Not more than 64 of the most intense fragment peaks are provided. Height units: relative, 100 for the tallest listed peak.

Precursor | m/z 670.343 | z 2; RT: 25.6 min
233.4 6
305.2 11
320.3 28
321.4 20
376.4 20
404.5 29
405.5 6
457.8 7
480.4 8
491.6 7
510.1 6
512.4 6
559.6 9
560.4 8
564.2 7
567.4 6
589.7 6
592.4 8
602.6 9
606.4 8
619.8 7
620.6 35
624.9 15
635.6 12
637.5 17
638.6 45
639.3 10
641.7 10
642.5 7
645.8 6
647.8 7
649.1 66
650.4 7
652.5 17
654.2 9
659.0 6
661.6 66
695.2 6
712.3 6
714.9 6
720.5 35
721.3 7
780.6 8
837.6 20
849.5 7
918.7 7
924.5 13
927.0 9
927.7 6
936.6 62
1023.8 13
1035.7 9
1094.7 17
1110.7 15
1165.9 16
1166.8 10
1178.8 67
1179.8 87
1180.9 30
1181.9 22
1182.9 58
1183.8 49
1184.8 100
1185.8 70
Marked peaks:
a1: 376.4
b1: 404.5
b1 iso1: 405.5
b2: 491.6
b3-H2O: 602.6
b3: 620.6
prec-H2O(2+): 661.6
y6: 720.5
b4: 780.6
b5: 837.6
y7: 849.5
y8: 936.6
b6: 1023.8
b7: 1094.7
b8: 1165.9
b8 iso1: 1166.8
Top candidate: [+304.2071]-VSEC[+57.0215]GWAAR
Probability correct: 0.99
Mods: a TMTpro tag on the N-terminus and carbamidomethylation on C4 | Calculated monoisotopic mass: 1338.6675 Da | Matched intensity: 27% | Bonds covered: 8 of 8 | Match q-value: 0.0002 | Protein match: Cyclin-G-associated kinase (GAK, O14976) | Species: Homo sapiens | Measured neutral mass: 1338.671 Da | Stretches of unproven order: none

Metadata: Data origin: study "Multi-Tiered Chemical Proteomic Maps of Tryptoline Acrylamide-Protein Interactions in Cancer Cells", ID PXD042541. Taxonomy: Homo sapiens. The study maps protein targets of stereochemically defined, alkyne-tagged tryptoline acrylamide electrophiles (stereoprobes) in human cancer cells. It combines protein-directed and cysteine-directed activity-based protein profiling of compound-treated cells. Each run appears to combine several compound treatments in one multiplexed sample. The sample: strain: Ramos; material: cells. The enzyme used for digestion was trypsin. MS/MS fragmentation: CID. Fragment masses are of low resolution, good to about 0.5 m/z.